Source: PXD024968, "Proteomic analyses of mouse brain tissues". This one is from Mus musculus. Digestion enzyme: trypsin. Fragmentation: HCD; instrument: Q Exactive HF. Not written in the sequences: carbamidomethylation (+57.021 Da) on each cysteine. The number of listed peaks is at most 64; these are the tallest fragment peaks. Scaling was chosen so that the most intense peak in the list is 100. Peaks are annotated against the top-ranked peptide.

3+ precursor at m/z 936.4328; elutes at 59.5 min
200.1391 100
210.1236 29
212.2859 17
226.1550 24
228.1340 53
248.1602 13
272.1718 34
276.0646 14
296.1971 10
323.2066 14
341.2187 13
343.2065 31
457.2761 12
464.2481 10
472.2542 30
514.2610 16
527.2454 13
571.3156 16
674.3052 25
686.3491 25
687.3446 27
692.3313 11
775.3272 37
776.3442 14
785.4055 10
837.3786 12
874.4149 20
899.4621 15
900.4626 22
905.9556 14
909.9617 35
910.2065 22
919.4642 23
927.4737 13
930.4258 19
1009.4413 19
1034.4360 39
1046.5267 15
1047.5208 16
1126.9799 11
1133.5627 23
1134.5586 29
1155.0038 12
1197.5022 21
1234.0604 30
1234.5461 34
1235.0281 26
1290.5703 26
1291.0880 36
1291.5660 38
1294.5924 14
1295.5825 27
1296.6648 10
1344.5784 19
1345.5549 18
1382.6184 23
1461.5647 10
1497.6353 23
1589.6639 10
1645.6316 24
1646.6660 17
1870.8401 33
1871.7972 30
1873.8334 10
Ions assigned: y2 +TK at 248.1602, y4 +HE at 514.2610, y5 +C at 674.3052, y6 +T at 775.3272, y7 +V at 874.4149, y8 +C at 1034.4360, y9 +Y at 1197.5022, y10 +F at 1344.5784, y13 +GED at 1645.6316, y15 +PK at 1870.8401, y16++ +F at 1009.4413, y19++ +GSF at 1155.0038, y21++ +GT at 1234.0604, y22++ +I at 1290.5703, b2 +QV at 228.1340, b3 +I at 341.2187, b2-H2O at 210.1236, b3-H2O at 323.2066, b9-H2O at 919.4642, a2 at 200.1391, precursor-H2O+++ at 930.4258, int(PK) at 226.1550, int(PKGED) at 527.2454
Likeliest peptide: QVIGTGSFFPKGEDFYCVTCHETK, 0.99
Formula: C125H183N31O39S2; Monoisotopic mass: 2806.2731 Da; Share of listed intensity explained: 43%; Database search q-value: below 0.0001; Protein match: Four and a half LIM domains protein 1 (Fhl1, P97447); Taxon: Mus musculus; Precursor neutral mass: 2806.277 Da; Order not shown by the fragments: Q1-V2, G4-T5, G6-F8, P10-K11, G12-D14, H21-E22, T23-K24
Probably co-isolated: DVCDSCSFNVDVEAPR (2+, m/z 935.39): y2 at 272.1718, y3 at 343.2065, y4 at 472.2542, y5 at 571.3156, y6 at 686.3491, y8 at 899.4621, y9 at 1046.5267, y10 at 1133.5627